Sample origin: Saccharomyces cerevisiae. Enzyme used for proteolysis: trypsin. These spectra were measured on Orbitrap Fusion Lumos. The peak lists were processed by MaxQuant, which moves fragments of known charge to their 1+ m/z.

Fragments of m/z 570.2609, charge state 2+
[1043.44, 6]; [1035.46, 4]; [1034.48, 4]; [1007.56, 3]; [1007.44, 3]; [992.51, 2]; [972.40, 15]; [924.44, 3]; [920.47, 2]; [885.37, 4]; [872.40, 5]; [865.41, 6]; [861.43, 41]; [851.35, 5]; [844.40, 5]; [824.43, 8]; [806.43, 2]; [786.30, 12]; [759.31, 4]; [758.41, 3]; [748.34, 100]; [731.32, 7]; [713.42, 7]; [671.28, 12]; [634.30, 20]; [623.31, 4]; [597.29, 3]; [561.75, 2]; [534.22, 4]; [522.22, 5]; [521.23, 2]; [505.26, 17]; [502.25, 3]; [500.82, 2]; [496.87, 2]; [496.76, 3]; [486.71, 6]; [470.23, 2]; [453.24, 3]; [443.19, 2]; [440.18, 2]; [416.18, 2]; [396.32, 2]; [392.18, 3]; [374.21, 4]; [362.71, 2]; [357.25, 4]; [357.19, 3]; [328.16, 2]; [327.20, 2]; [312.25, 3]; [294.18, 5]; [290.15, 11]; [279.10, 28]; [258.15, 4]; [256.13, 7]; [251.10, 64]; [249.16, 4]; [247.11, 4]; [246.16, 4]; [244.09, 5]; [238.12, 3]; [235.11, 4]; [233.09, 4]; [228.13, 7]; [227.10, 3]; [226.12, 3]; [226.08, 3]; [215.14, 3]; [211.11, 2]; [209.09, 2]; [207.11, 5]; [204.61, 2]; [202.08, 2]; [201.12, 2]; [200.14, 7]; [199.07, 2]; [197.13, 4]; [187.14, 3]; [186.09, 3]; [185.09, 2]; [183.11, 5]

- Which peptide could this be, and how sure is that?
  DYINEMQAR, 99%

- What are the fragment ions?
  internal IN-CO at 200.14 | internal NE-H2O at 226.08 | internal IN at 228.13 | internal NE at 244.09 | y2 at 246.16 | a2 at 251.10 | b2 at 279.10 | y3-NH3 at 357.19 | y3 at 374.21 | b3 at 392.18 | y4 at 505.26 | prec-NH3++ at 561.75 | y5 at 634.30 | y6-NH3 at 731.32 | y6 at 748.34 | y7-NH3 at 844.40 | y7 at 861.43

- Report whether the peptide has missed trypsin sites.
  None.

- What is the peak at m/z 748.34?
  Assignment for m/z 748.34: y6, i.e. the last 6 residues (NEMQAR), charge 1+.

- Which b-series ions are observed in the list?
  b2 and b3.

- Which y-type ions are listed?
  y2, y3, y4, y5, y6 and y7.